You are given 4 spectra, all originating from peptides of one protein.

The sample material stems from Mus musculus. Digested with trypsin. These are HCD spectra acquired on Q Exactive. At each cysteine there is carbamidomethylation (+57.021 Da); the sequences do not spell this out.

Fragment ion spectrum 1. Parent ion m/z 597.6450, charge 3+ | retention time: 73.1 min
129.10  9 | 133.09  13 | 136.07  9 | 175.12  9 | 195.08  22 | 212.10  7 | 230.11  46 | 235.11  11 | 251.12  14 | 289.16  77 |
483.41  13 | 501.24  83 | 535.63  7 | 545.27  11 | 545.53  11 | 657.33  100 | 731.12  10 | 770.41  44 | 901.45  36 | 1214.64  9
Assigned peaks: 175.12 y1, 289.16 y2, 501.24 y4, 251.12 y4++, 657.33 y6, 770.41 y7, 901.45 y8, 1214.64 y10, 230.11 b2, 212.10 b2-H2O, 235.11 int SF
Ranking:
  TQSFIAK[GG]MLGVPDNR, almost certain

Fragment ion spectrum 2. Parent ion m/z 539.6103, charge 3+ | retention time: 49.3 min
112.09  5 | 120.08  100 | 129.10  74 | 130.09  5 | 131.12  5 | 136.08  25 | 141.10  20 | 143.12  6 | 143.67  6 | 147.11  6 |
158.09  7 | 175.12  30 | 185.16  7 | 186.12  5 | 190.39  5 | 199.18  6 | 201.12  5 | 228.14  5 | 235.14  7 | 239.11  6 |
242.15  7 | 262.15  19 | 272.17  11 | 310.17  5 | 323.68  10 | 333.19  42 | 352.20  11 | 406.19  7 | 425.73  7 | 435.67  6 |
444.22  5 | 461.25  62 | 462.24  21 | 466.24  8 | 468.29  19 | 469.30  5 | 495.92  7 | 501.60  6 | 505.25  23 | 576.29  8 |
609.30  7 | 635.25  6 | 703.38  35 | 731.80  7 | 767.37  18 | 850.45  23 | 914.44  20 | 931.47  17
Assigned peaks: 175.12 y1, 262.15 y2, 333.19 y3, 461.25 y4, 703.38 y5, 352.20 y5++, 850.45 y6, 425.73 y6++, 186.12 b2, 609.30 b5, 767.37 b7, 914.44 b8, 158.09 y1-NH3, 444.22 b4-H2O, 112.09 R-NH3 immonium, 120.08 F immonium
Ranking:
  KGEFFSAFK[GG]QASR, almost certain

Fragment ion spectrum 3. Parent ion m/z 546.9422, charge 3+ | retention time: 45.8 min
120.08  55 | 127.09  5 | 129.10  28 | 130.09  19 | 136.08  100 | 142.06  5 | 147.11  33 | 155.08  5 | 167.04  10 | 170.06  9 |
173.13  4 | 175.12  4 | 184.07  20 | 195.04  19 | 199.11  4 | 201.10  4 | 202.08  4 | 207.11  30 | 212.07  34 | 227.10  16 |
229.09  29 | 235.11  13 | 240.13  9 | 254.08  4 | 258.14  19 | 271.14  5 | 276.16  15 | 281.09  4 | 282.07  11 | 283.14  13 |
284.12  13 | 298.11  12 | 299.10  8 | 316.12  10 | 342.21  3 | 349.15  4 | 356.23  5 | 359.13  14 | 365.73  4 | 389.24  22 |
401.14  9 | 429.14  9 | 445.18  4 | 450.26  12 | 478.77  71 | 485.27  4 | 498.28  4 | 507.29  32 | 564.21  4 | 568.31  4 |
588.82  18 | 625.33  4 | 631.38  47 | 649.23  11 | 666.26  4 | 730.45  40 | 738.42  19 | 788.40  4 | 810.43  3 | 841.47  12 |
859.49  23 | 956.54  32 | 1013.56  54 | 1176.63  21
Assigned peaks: 147.11 y1, 276.16 y2, 389.24 y3, 631.38 y4, 730.45 y5, 365.73 y5++, 859.49 y6, 956.54 y7, 478.77 y7++, 1013.56 y8, 507.29 y8++, 1176.63 y9, 588.82 y9++, 229.09 b2, 316.12 b3, 129.10 y1-H2O, 130.09 y1-NH3, 258.14 y2-H2O, 841.47 y6-H2O, 498.28 y8-H2O++, 212.07 b2-NH3, 298.11 b3-H2O, 299.10 b3-NH3, 445.18 b4-H2O, 666.26 b6-NH3, 201.10 a2, 127.09 int GP-CO, 155.08 int GP, 184.07 int NS-H2O, 199.11 int PE-CO, 202.08 int NS, 207.11 int SF-CO, 227.10 int PE, 235.11 int SF, 284.12 int GPE, 342.21 int VK[GG], 349.15 int NSF, 356.23 int K[GG]I, 485.27 int K[GG]IE, 810.43 int PEVK[GG]IE, 120.08 F immonium, 136.08 Y immonium
Ranking:
  NNSFYGPEVK[GG]IEK, almost certain

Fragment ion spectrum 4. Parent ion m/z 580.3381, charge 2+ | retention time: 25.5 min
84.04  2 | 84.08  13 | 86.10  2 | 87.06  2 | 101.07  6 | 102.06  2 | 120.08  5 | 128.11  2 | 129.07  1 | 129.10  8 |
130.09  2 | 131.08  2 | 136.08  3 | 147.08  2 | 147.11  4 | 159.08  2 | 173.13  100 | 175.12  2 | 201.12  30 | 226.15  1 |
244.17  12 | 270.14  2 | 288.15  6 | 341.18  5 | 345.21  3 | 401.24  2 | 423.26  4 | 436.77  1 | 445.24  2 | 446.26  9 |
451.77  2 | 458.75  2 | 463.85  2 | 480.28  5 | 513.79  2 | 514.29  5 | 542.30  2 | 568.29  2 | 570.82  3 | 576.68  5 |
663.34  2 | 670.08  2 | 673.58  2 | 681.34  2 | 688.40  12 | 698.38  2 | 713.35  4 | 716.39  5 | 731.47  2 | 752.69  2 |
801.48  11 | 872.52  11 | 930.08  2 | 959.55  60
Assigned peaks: 147.11 y1, 244.17 y2, 345.21 y3, 446.26 y4, 688.40 y5, 801.48 y6, 401.24 y6++, 872.52 y7, 436.77 y7++, 959.55 y8, 480.28 y8++, 201.12 b2, 288.15 b3, 129.10 y1-H2O, 130.09 y1-NH3, 226.15 y2-H2O, 270.14 b3-H2O, 341.18 b4-H2O, 173.13 a2, 131.08 int SA-CO, 159.08 int SA, 445.24 int K[GG]TT, 514.29 int SALK[GG], 542.30 int K[GG]TTP, 84.08 K-NH3 immonium, 86.10 L/I immonium
Ranking:
  TVSALK[GG]TTPK, almost certain

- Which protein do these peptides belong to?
  Xanthine dehydrogenase/oxidase (Xdh, Q00519).

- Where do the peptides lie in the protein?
  KGEFFSAFKQASR (416-428), TVSALKTTPK (465-474), NNSFYGPEVKIEK (707-719), TQSFIAKMLGVPDNR (775-789).

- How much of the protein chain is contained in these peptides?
  4%, that is 51 of 1335 residues.